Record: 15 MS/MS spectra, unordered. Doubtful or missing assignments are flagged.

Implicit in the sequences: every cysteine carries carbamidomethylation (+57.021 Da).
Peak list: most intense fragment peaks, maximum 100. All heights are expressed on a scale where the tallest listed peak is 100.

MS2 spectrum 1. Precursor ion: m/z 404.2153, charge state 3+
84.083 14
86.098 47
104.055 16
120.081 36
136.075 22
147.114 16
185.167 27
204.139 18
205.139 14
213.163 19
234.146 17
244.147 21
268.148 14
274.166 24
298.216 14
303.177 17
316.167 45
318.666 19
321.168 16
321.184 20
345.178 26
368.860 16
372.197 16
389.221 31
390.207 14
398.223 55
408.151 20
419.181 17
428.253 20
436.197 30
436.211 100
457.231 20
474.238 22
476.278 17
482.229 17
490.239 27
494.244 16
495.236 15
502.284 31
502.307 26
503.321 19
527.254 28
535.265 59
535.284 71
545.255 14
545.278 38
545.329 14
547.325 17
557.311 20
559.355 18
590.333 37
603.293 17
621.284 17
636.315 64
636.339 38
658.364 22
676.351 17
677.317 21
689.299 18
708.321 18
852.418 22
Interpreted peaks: y1+ (147.114), y2+ (234.146), y3+ (321.184), y4+ (436.197), y5+ (535.265), y5++ (268.148), y6+ (636.315), y6++ (318.666), b2+ (213.163), b4+ (428.253), b6+ (676.351), y3-H2O+ (303.177), y4-NH3+ (419.181), y8-H2O+ (852.418), b5-H2O+ (557.311), b6-H2O+ (658.364), a2+ (185.167), parent-H2O+++ (398.223), imm(K-NH3) (84.083), imm(L/I) (86.098), imm(F) (120.081)
Matches:
  VLQSFTVDSSK, high, 99%
Modifications: none
Precursor mass error: -0.0 ppm
Cleavages seen: 8 of 10

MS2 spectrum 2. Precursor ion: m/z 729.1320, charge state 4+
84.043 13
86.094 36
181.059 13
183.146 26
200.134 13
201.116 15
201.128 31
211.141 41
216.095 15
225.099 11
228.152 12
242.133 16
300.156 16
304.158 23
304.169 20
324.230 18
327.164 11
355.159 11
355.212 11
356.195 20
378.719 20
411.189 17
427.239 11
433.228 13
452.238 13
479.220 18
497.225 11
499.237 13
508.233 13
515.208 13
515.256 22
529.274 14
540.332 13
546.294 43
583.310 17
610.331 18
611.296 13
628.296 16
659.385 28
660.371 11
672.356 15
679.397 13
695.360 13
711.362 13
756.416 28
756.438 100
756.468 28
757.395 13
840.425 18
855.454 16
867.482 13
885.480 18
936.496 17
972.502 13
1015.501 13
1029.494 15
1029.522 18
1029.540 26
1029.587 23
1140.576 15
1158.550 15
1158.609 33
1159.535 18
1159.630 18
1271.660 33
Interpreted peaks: y2+ (304.158), y4+ (546.294), y5+ (659.385), y6+ (756.416), y6++ (378.719), y7+ (885.480), y8+ (972.502), y9+ (1029.522), y10+ (1158.550), y11+ (1271.660), b3+ (300.156), b5+ (515.256), y4-NH3+ (529.274), y7-H2O+ (867.482), y10-H2O+ (1140.576), b5-H2O+ (497.225), b6-H2O+ (610.331), b6-NH3+ (611.296), b7-H2O+ (711.362), b8-H2O+ (840.425), internal PIL (324.230), internal LQN (356.195), imm(E-H2O) (84.043), imm(L/I) (86.094), y10+ isotope (1159.535)
Matches:
  ADLNTITESSAALQNLIEGSEPILEER, fairly high, 90%
Modifications: none
Precursor mass error: +12.8 ppm
Cleavages seen: 11 of 26

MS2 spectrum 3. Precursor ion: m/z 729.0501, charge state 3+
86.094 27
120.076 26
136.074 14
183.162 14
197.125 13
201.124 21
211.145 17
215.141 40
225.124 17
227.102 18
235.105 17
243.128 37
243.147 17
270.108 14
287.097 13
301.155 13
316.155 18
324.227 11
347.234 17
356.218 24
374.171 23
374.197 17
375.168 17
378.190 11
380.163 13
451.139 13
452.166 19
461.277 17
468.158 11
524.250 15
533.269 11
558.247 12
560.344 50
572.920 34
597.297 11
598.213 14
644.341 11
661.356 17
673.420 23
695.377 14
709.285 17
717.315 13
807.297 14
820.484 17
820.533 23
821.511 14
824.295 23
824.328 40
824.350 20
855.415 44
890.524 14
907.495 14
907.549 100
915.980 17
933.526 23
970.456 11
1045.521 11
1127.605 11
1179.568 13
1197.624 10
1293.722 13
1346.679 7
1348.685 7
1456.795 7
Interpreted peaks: y3+ (347.234), y4+ (461.277), y5+ (560.344), y6+ (673.420), y7+ (820.484), y8+ (907.549), b2+ (243.128), b3+ (356.218), y8-NH3+ (890.524), b2-H2O+ (225.124), a2+ (215.141), internal VNS (301.155), internal LIP (324.227), internal PEF (374.171), internal PEFYGD (709.285), imm(L/I) (86.094), imm(Y) (136.074)
Matches:
  ELIPEFYGDDVSFLVNSLK, fairly high, 90%
Modifications: none
Precursor mass error: +13.5 ppm
Cleavages seen: 8 of 18

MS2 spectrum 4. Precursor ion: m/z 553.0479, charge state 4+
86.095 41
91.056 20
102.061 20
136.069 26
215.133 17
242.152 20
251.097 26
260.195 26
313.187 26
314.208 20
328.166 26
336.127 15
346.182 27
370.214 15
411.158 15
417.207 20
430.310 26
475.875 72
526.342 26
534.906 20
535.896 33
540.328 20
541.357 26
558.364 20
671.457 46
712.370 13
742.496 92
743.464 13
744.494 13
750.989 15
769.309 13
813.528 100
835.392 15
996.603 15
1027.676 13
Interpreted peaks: y2+ (260.195), y4+ (430.310), y5+ (558.364), y6+ (671.457), y7+ (742.496), y8+ (813.528), y10+ (1027.676), b3+ (346.182), y5-NH3+ (541.357), b3-H2O+ (328.166), internal IQ (242.152), internal AIQ (313.187), internal TLV (314.208), internal DYG (336.127), internal AIQG (370.214), imm(L/I) (86.095)
Matches:
  MTLVASEDYGDTLAAIQGLLK, fairly high, 90%
Modifications: none
Precursor mass error: +12.5 ppm
Cleavages seen: 8 of 20

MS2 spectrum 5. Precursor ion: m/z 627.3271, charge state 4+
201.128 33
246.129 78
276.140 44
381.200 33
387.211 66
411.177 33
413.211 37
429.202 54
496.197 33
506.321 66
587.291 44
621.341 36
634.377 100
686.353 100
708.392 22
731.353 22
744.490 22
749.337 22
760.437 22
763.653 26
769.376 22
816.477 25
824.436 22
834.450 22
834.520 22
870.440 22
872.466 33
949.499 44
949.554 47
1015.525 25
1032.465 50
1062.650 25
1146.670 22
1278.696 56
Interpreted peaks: y4+ (506.321), y5+ (634.377), y7+ (834.450), y8+ (949.499), y11+ (1278.696), b3+ (387.211), b5+ (587.291), b6+ (686.353), b7+ (872.466), b8+ (1032.465), y7-H2O+ (816.477), a2+ (246.129), internal VT (201.128), internal QF (276.140), internal PVTD (413.211)
Matches:
  CLIAEVWCPVTDLDSIQFALR, high, 99%
Modifications: only the fixed ones
Precursor mass error: +15.8 ppm
Cleavages seen: 10 of 20

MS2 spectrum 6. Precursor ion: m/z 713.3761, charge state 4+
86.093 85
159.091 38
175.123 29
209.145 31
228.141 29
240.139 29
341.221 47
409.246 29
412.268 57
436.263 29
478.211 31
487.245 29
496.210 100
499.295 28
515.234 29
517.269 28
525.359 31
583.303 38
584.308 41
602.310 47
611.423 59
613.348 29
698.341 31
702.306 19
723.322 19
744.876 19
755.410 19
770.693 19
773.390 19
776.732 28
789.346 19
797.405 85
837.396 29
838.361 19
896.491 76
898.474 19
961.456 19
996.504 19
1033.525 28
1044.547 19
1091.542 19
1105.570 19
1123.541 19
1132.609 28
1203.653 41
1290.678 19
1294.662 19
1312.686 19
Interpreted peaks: y1+ (175.123), y4+ (583.303), y5+ (698.341), y6+ (797.405), y7+ (896.491), y8+ (1033.525), y8++ (517.269), y9+ (1132.609), y10+ (1203.653), y10++ (602.310), y12++ (744.876), b4+ (412.268), b5+ (525.359), a1+ (86.093), internal VQ (228.141), internal VQL (341.221), internal QLPP (436.263), internal PPGED (496.210), internal NDWV (515.234), imm(W) (159.091)
Matches:
  LAVQLPPGEDLNDWVAVHVVDFFNR, fairly high, 90%
Modifications: none
Precursor mass error: +8.8 ppm
Cleavages seen: 11 of 24

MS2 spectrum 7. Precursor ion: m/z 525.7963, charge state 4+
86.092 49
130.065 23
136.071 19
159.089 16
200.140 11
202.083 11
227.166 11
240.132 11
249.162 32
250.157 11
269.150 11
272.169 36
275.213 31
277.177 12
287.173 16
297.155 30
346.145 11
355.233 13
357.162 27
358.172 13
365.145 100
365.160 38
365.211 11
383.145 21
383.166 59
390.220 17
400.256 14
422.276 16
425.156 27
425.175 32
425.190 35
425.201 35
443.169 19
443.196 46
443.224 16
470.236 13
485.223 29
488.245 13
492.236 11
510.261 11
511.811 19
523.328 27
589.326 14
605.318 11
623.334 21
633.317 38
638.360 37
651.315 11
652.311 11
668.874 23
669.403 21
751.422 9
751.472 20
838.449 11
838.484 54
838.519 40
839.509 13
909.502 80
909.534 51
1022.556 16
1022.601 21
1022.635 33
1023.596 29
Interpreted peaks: y2+ (275.213), y3+ (422.276), y4+ (523.328), y5+ (638.360), y6+ (751.422), y7+ (838.484), y8+ (909.502), y9+ (1022.601), y9++ (511.811), y13++ (668.874), b5+ (651.315), b5-H2O+ (633.317), a2+ (249.162), internal GGS (202.083), imm(W) (159.089)
Matches:
  LYSTWIGGSILASLDTFKK, high, 99%
Modifications: none
Precursor mass error: +12.3 ppm
Cleavages seen: 10 of 18

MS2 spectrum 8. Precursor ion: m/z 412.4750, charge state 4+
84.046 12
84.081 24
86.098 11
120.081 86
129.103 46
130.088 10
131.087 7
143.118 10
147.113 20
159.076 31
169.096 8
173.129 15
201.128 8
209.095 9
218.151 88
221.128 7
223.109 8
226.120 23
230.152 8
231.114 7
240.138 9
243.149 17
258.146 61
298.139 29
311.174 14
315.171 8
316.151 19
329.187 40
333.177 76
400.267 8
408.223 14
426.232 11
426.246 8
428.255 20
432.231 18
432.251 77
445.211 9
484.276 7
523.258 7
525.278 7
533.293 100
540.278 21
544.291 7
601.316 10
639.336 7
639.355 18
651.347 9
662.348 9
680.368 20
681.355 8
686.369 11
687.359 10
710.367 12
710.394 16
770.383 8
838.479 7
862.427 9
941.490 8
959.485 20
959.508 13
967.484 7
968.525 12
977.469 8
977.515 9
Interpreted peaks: y1+ (147.113), y2+ (218.151), y3+ (333.177), y4+ (432.251), y5+ (533.293), y6+ (680.368), y9+ (977.515), b2+ (159.076), b3+ (258.146), b4+ (329.187), b5+ (428.255), b9+ (838.479), b10++ (484.276), y1-H2O+ (129.103), y1-NH3+ (130.088), y2-NH3+ (201.128), y3-H2O+ (315.171), y3-NH3+ (316.151), y6-H2O+ (662.348), y8-H2O+ (862.427), y9-H2O+ (959.485), y10-H2O++ (544.291), y11-H2O++ (601.316), y12-NH3++ (651.347), y13-H2O++ (686.369), b3-H2O+ (240.138), b4-H2O+ (311.174), b6-NH3+ (525.278), a2+ (131.087), a3+ (230.152), parent-NH3++++ (408.223), internal PA (169.096), internal NK (243.149), internal PAE (298.139), internal KPAE (426.232), internal PAEF (445.211), imm(E-H2O) (84.046), imm(K-NH3) (84.081), imm(F) (120.081)
Matches:
  TGVAVNKPAEFTVDAK, high, 99%
Modifications: none
Precursor mass error: +2.0 ppm
Cleavages seen: 12 of 15

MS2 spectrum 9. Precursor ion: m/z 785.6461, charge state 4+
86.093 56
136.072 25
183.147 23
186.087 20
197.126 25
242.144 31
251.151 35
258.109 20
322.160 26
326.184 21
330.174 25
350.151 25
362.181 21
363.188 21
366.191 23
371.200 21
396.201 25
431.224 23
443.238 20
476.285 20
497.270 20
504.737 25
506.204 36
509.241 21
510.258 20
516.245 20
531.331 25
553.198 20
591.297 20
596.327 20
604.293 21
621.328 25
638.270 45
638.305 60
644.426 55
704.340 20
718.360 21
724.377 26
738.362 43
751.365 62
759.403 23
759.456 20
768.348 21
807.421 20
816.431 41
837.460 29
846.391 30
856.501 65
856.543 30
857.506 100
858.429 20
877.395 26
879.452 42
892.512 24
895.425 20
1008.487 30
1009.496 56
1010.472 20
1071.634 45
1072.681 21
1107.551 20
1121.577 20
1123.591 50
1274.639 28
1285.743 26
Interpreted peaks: y3+ (363.188), y4+ (476.285), y5+ (591.297), y6+ (738.362), y7+ (837.460), y10+ (1123.591), b2+ (350.151), y11-NH3++ (604.293), b3-H2O+ (431.224), b6-H2O+ (759.403), b7-H2O+ (846.391), b10-H2O+ (1107.551), a1+ (136.072), a2+ (322.160)
Matches:
  YWVNTLSSSSLLTNADYTTGQVFDLSEK, fairly high, 90%
Modifications: none
Precursor mass error: +16.5 ppm
Cleavages seen: 7 of 27

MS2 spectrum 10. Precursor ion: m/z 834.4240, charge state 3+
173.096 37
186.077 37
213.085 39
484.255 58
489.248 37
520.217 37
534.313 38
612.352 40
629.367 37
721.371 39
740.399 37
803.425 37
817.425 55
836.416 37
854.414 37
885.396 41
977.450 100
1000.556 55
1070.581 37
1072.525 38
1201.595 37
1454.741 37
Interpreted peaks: y7+ (803.425), y9++ (489.248), y18++ (977.450), b5-CH4SO+ (484.255), b7-H2O+ (740.399)
Matches:
  MGVLM[Oxidation]LPGNAFYVDSSAPSPYLR, low, 45%
  M[Oxidation]GVLMLPGNAFYVDSSAPSPYLR, very low, 10%
Positional isomers that this scan does not fully resolve.

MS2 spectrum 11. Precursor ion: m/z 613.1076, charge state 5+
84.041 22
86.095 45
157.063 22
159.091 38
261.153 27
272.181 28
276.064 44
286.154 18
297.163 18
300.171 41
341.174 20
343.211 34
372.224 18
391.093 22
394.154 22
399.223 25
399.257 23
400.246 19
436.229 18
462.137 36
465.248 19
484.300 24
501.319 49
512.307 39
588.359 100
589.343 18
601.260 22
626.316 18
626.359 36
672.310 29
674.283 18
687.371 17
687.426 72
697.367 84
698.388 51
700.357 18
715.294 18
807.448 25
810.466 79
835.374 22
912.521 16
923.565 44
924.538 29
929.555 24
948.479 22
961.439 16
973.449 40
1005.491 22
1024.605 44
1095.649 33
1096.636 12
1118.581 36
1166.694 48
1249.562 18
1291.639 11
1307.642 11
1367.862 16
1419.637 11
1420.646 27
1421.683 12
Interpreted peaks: y5+ (626.316), y6+ (697.367), y7+ (810.466), y8+ (923.565), y9+ (1024.605), y10+ (1095.649), y11+ (1166.694), y15++ (807.448), b3+ (399.223), b4+ (512.307), b6+ (698.388), b8+ (973.449), internal DCD (391.093), internal ATLL (399.257), internal LANH (436.229), internal ADCD (462.137), internal LWLA (484.300), imm(L/I) (86.095), imm(W) (159.091), y10+ isotope (1096.636)
Matches:
  VLWLADCDVSDSSCSSLAATLLANHSLR, fairly high, 90%
Modifications: only the fixed ones
Precursor mass error: +12.1 ppm
Cleavages seen: 12 of 27

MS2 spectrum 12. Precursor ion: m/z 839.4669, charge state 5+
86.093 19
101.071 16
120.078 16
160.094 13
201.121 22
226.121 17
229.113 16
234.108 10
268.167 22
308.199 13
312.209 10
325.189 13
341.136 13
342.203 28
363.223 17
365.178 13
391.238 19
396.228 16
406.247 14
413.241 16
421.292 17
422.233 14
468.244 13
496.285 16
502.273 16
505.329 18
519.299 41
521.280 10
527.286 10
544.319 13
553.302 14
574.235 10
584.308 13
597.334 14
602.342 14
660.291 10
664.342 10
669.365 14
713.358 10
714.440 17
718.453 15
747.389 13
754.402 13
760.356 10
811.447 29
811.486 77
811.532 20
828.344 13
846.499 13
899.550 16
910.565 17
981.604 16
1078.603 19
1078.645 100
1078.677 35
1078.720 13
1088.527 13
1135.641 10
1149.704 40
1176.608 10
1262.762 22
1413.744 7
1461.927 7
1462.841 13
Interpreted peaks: y5+ (544.319), y7+ (714.440), y8+ (811.486), y8++ (406.247), y9+ (910.565), y10+ (981.604), y11+ (1078.645), y12+ (1149.704), y13+ (1262.762), b2+ (229.113), b3+ (342.203), b4+ (413.241), y5-NH3+ (527.286), b5-H2O+ (496.285), b6-H2O+ (597.334), a2+ (201.121), internal PAV (268.167), internal PPI (308.199), internal PVQ (325.189), internal PPPV (391.238), internal PGLQ (396.228), internal PPPVQ (519.299), imm(Q) (101.071), imm(F) (120.078)
Matches:
  DILATTPPPVQPPILTITCPTFGDWAQLAPAVPGLQGALR, fairly high, 90%
Modifications: only the fixed ones
Precursor mass error: +14.0 ppm
Cleavages seen: 11 of 39

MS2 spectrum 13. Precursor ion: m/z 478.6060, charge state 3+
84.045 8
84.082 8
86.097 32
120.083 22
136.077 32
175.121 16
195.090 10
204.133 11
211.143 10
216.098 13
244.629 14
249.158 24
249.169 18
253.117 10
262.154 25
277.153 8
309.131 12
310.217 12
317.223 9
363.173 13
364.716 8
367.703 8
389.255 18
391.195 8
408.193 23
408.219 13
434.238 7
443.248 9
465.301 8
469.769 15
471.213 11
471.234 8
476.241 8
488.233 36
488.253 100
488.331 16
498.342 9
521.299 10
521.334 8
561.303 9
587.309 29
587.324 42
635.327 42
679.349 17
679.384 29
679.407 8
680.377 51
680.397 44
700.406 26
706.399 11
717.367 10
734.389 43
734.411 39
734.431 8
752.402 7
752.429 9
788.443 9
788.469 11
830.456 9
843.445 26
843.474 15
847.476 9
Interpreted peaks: y1+ (175.121), y2+ (262.154), y3+ (391.195), y4+ (488.253), y4++ (244.629), y5+ (587.309), y6+ (700.406), b2+ (195.090), b3+ (309.131), b4+ (408.193), b5+ (521.299), b6+ (635.327), b7+ (734.389), b7++ (367.703), b8+ (847.476), y4-NH3+ (471.213), y12-NH3++ (680.377), b7-NH3+ (717.367), b8-NH3+ (830.456), a7+ (706.399), internal IVP (310.217), imm(E-H2O) (84.045), imm(L/I) (86.097)
Matches:
  GHNVINVIVPESR, high, 99%
Modifications: none
Precursor mass error: +12.2 ppm
Cleavages seen: 11 of 12

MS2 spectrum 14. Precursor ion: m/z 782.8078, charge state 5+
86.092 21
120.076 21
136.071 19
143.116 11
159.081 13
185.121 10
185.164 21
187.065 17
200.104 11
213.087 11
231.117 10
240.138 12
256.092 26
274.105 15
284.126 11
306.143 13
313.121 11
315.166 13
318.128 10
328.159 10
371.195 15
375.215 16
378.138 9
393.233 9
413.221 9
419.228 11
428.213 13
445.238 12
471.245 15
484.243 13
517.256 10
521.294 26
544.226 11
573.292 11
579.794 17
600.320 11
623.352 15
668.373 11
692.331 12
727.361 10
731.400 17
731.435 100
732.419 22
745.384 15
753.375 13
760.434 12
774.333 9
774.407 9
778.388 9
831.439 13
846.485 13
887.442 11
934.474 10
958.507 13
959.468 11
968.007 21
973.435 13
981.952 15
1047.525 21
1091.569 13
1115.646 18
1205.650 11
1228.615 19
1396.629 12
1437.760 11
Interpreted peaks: y3+ (393.233), y4+ (521.294), y6+ (731.435), y7+ (846.485), y10+ (1115.646), y13+ (1437.760), y18++ (968.007), b7+ (745.384), b9+ (887.442), b10+ (958.507), b13+ (1228.615), y3-H2O+ (375.215), b7-H2O+ (727.361)
Matches:
  ALCGLTEAAAQAAYLVGISDPNSQAGHQGLVDPIQFAR, fairly high, 90%
Modifications: only the fixed ones
Precursor mass error: +14.0 ppm
Cleavages seen: 11 of 37

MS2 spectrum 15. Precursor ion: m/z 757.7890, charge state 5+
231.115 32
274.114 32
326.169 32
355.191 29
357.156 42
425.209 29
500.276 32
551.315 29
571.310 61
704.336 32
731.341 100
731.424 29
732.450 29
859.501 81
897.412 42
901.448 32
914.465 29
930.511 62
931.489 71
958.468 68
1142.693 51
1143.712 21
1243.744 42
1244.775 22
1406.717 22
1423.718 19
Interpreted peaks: y7+ (859.501), y8+ (930.511), y10+ (1142.693), y11+ (1243.744), b4+ (500.276), b5+ (571.310), b6+ (731.341), b8+ (901.448), b9+ (958.468), b6-H2O++ (357.156), y10+ isotope (1143.712)
Matches:
  RQQSACIGGPPNACLDQLQNWFTIVAESLQQVR, fairly high, 90%
Modifications: only the fixed ones
Precursor mass error: +13.5 ppm
Cleavages seen: 9 of 32

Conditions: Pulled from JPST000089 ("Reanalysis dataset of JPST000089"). Sample origin: Homo sapiens. Fibroblast protein digest analysed without prefractionation on a 2 m monolithic silica C18 capillary column, TripleTOF 5600; searched with ProteinPilot, X!Tandem and Comet against UniProt/Swiss-Prot human, 1% FDR by target-decoy. Enzyme used for proteolysis: trypsin. Instrument: TripleTOF 5600.